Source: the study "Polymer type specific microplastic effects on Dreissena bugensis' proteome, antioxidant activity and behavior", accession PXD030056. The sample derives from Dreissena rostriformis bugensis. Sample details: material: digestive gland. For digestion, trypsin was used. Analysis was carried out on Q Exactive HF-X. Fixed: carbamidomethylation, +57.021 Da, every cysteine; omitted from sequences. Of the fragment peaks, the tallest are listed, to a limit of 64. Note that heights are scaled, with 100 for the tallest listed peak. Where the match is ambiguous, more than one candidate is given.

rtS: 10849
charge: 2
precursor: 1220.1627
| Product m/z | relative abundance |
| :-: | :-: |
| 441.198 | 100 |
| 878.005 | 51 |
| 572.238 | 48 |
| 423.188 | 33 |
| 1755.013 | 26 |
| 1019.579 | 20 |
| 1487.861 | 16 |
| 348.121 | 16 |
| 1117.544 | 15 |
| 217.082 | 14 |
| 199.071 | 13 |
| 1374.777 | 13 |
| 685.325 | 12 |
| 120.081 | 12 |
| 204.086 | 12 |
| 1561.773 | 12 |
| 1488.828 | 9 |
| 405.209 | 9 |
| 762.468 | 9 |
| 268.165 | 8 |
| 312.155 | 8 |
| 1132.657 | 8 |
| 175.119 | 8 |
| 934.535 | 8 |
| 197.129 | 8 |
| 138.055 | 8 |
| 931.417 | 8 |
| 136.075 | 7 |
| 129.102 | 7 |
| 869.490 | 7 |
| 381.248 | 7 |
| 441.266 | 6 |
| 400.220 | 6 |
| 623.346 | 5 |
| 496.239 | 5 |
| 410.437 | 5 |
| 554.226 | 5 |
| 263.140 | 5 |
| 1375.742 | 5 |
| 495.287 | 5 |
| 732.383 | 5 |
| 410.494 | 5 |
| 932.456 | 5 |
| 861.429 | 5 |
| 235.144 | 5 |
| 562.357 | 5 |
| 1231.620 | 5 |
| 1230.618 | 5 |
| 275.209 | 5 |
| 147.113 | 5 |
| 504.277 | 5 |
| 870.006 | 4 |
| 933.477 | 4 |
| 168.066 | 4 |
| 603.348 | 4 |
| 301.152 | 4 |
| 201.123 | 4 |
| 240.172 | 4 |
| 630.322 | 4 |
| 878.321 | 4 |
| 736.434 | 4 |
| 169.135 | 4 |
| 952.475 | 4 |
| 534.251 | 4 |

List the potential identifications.
(-17.03)-QISEMLPGILNQLGAESLSSLKK
Probability correct: 0.99
Could also be: -

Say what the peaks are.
{"129.102": "y(1)-H2O", "147.113": "y(1)", "197.129": "a(2)", "199.071": "int(SE-H2O)", "201.123": "int(IS)", "217.082": "int(SE)", "268.165": "int(LPG)", "275.209": "y(2)", "312.155": "b(3)", "348.121": "int(SEM)", "381.248": "int(LPGI)", "423.188": "b(4)-H2O", "441.198": "b(4)", "554.226": "b(5)-H2O", "562.357": "y(5)", "572.238": "b(5)", "685.325": "b(6)", "762.468": "y(7)", "869.490": "y(17)-NH3++", "878.005": "y(17)++", "934.535": "y(18)++", "952.475": "b(9)", "1019.579": "y(10)", "1132.657": "y(11)", "1374.777": "y(13)", "1487.861": "y(14)", "1755.013": "y(17)"}

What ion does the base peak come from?
That peak, m/z 441.198, is b(4): the first 4 residues (QISE), charge 1+.

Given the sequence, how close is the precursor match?
+0.7 ppm, based on a calculated m/z of 1220.1618.

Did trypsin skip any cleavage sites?
The chain stayed uncut after K22, which makes 1.

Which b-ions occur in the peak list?
b3, b4, b5, b6 and b9.